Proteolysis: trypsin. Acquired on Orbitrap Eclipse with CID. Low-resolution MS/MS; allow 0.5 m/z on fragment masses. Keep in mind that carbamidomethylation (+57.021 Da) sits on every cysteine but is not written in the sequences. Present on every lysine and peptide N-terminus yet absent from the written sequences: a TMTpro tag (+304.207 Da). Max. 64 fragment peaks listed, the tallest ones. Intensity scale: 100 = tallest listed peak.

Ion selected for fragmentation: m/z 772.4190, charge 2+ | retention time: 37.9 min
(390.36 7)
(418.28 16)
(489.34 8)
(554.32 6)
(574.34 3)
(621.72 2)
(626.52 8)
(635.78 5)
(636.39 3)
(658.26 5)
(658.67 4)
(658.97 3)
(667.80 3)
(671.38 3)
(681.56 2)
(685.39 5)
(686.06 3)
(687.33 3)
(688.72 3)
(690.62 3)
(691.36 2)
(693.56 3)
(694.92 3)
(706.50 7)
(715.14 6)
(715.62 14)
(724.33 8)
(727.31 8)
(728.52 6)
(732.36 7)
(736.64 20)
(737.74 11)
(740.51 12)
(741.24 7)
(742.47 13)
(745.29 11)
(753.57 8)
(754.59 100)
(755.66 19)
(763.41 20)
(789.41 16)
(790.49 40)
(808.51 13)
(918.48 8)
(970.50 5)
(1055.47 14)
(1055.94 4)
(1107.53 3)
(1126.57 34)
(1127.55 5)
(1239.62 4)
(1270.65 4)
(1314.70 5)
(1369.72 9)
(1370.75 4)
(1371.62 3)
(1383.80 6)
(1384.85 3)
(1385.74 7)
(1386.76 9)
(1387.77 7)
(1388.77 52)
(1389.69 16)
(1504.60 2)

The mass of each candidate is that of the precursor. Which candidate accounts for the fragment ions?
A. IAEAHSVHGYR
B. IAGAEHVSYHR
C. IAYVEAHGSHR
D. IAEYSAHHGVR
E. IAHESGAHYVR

Answer: E
Count the b and y ions that match: 6 for A, 6 for B, 6 for C, 9 for D and 16 for E.

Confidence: 0.99
What each peak is: 574.34 = y4+, 789.41 = y7+ +SGA, 918.48 = y8+ +E, 1055.47 = y9+ +H, 1126.57 = y10+ +A, 418.28 = b1+ +I, 489.34 = b2+ +A, 626.52 = b3+ +H, 970.50 = b7+, 1107.53 = b8+ +H, 1270.65 = b9+ +Y, 1369.72 = b10+ +V, 390.36 = a1+, 727.31 = a4+, 763.41 = prec-H2O++, 1127.55 = y10+ iso1, 1370.75 = b10+ iso1